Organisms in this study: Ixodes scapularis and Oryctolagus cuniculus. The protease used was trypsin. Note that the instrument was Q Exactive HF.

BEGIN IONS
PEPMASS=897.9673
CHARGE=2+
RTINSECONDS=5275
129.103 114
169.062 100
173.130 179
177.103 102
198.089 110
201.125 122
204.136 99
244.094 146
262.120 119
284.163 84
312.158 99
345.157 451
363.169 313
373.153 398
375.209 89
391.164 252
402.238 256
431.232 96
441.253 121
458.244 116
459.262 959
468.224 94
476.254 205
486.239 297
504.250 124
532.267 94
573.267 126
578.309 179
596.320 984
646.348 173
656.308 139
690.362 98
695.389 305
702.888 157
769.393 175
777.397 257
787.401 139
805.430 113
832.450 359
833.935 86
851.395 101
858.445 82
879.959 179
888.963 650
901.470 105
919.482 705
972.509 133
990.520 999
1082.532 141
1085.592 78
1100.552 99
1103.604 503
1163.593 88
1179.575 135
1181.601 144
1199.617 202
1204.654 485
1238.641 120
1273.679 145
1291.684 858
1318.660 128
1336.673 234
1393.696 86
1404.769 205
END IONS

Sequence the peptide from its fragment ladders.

The 2+ precursor at m/z 897.9673 corresponds to a neutral mass of 1793.920 Da.

y-ion ladder, read starting at the C-terminus, from H2O plus a proton (19.018):
y2 204.136: +185.118 = tentatively G + K, order unknown
y4 402.238: +198.102 = tentatively P + T, order unknown
y5 459.262: +57.024 = G
y6 596.320: +137.058 = H
y7 695.389: +99.069 = V
y8 832.450: +137.061 = H
y9 919.482: +87.032 = S
y10 990.520: +71.038 = A
y11 1103.604: +113.084 = L/I
y12 1204.654: +101.050 = T
y13 1291.684: +87.030 = S
y14 1404.769: +113.085 = L/I
Step from the final y ion to the whole peptide (MH+): 390.16 = an unresolved gap

b series, read from the N-terminus, beginning at a proton (1.007):
b(n) 244.094: +243.087 = tentatively D + Q, or E + N, or G + W, order unknown
b(n) 391.164: +147.070 = F
b(n) 504.250: +113.086 = L/I
b(n) 1100.552: +596.302 = an unresolved gap
b(n) 1199.617: +99.065 = V
b(n) 1336.673: +137.056 = H
b(n) 1393.696: +57.023 = G

Reading, N- to C-terminus: [gap 243.087]FLSTLASHVHG[gap 198.102][gap 185.118] (unresolved stretches are given as masses). Each L may be isoleucine.

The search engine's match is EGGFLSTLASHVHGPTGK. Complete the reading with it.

- EGG: calculated 243.086, observed 243.087
- PT: calculated 198.100, observed 198.102
- GK: calculated 185.116, observed 185.118
Whole peptide: calculated 1793.906 Da, measured 1793.920.

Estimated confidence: high, 99%
Ion assignments:
  990.520 y10
  596.320 y6
  459.262 y5
  1291.684 y13
  919.482 y9
  888.963 parent-H2O++
  1103.604 y11
  1204.654 y12
  373.153 b4-H2O
  832.450 y8
  363.169 a4
  695.389 y7
  486.239 b5-H2O
  402.238 y4
  391.164 b4
  1336.673 b13
  1404.769 y14
  476.254 a5
  1199.617 b12
  578.309 y6-H2O
  173.130 LS-CO internal
  646.348 y13++
  702.888 y14++
  244.094 b3
  1273.679 y13-H2O
  1181.601 b12-H2O
  1082.532 b11-H2O
  787.401 b8-H2O
  972.509 y10-H2O
  1318.660 b13-H2O
  573.267 b6-H2O
  504.250 b5
  201.125 LS internal
  441.253 y5-H2O
  262.120 GGF internal
  129.103 y1-H2O
  901.470 y9-H2O
  169.062 b2-H2O
  204.136 y2
  1100.552 b11
  1393.696 b14
  858.445 b9-H2O
  1085.592 y11-H2O